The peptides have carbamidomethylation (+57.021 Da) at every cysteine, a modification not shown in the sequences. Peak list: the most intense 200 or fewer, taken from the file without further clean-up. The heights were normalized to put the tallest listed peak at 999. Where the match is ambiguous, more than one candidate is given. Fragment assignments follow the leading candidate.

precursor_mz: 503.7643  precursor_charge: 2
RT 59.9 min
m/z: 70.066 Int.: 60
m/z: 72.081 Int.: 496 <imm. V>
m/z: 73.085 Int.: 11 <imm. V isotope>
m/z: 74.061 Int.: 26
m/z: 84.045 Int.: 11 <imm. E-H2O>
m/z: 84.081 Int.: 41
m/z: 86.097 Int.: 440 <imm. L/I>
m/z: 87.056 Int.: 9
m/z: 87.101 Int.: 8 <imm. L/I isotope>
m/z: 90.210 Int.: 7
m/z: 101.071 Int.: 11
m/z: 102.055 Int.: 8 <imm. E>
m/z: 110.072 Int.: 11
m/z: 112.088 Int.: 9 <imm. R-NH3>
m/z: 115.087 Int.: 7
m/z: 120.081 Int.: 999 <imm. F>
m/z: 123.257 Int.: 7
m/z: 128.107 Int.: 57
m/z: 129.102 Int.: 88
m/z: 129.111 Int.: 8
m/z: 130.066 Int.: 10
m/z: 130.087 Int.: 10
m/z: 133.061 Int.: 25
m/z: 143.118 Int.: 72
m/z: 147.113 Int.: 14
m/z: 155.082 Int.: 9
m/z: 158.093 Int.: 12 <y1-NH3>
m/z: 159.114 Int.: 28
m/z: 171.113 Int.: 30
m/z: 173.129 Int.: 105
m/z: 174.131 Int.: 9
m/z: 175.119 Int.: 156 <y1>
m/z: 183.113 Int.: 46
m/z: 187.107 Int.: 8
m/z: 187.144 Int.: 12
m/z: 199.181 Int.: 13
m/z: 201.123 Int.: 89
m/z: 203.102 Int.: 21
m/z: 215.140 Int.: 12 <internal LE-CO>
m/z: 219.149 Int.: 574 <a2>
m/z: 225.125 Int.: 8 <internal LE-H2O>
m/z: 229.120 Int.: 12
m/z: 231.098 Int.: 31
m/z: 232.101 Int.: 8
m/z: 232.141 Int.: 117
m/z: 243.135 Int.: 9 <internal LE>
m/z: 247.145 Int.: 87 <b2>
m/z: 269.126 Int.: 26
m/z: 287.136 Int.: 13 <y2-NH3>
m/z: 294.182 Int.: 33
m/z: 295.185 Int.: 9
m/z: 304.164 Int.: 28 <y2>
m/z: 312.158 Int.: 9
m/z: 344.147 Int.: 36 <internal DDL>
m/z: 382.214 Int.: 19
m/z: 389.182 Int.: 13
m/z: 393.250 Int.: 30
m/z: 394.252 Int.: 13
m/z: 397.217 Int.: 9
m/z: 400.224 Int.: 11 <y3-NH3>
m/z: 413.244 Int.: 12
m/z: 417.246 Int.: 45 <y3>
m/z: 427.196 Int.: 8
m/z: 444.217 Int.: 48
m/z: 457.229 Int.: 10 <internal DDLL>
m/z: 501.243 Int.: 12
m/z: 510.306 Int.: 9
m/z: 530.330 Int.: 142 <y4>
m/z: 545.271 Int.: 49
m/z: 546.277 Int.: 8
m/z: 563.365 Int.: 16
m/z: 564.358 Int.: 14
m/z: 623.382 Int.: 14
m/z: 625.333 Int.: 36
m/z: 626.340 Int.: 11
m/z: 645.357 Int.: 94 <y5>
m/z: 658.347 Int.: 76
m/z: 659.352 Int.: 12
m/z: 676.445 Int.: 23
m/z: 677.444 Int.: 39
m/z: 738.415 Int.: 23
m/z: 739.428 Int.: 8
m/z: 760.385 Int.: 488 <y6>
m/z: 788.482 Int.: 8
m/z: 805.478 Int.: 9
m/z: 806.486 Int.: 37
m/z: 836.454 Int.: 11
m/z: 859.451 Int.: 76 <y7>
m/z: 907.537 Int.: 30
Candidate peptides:
  FVDDLLER: 99%
Modifications: none | Chemical formula: C45H71N11O15 | Monoisotopic mass: 1005.5131 Da | Precursor mass error: +0.9 ppm | Matched intensity: 69% | Bonds covered: 7 of 7 | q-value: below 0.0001 | Stretches of unproven order: none
Likely co-fragmented peptide: DIKPGNLLITPDGR (3+, m/z 503.62): 229.120 = b2; 232.141 = y2; 444.217 = y4; 545.271 = y5; 625.333 = b6; 738.415 = b7

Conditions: Sample origin: Microbacterium sp. Sample conditions: strain: HG3. The protease here was trypsin. Analysis was carried out on Q Exactive HF.